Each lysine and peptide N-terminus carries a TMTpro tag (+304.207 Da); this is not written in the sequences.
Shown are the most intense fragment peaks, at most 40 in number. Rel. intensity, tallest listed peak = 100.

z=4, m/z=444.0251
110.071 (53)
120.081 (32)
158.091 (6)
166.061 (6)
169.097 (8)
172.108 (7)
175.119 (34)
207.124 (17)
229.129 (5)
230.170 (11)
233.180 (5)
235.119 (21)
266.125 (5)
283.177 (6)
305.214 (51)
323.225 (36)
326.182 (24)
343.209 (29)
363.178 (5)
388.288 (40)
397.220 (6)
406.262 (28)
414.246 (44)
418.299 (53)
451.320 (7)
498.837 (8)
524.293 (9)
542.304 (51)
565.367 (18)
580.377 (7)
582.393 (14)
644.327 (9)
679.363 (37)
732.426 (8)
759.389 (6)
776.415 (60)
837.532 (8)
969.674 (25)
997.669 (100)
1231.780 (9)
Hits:
  LFKPHQAPAR (99%)
Elemental formula: C70[13C]14H135N19[15N]4O18 | Calculated mass: 1772.0707 Da | Mass error: +0.4 ppm | Backbone bonds with an ion: 8 of 9 | Source protein: Eukaryotic translation initiation factor 3 subunit H (Eif3h, Q91WK2) | Organism: Mus musculus
What each peak is:
110.071 (53) Imm-H
120.081 (32) Imm-F
158.091 (6) y_1-NH3
166.061 (6) none
169.097 (8) internal AP
172.108 (7) y_3++
175.119 (34) y_1
207.124 (17) internal PH-CO
229.129 (5) y_2-NH3
230.170 (11) none
233.180 (5) none
235.119 (21) internal PH
266.125 (5) internal HQ
283.177 (6) none
305.214 (51) whole tag
323.225 (36) none
326.182 (24) y_3-NH3
343.209 (29) y_3
363.178 (5) internal PHQ
388.288 (40) none
397.220 (6) y_4-NH3
406.262 (28) none
414.246 (44) y_4
418.299 (53) b_1
451.320 (7) none
498.837 (8) none
524.293 (9) none
542.304 (51) y_5
565.367 (18) b_2
580.377 (7) internal FK
582.393 (14) none
644.327 (9) none
679.363 (37) y_6
732.426 (8) none
759.389 (6) y_7-NH3
776.415 (60) y_7
837.532 (8) none
969.674 (25) a_3
997.669 (100) b_3
1231.780 (9) b_5

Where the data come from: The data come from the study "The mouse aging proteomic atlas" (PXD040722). Species: Mus musculus. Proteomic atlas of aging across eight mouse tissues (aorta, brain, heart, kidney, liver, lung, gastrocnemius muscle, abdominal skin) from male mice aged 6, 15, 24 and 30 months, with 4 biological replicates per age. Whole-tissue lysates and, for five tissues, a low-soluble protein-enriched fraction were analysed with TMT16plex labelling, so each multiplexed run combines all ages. Sample conditions: strain: C57BL/6J; genotype: wild type; mixed in run: ages 6, 15, 24 and 30 months. Digested with trypsin. MS instrument: Orbitrap Fusion Lumos.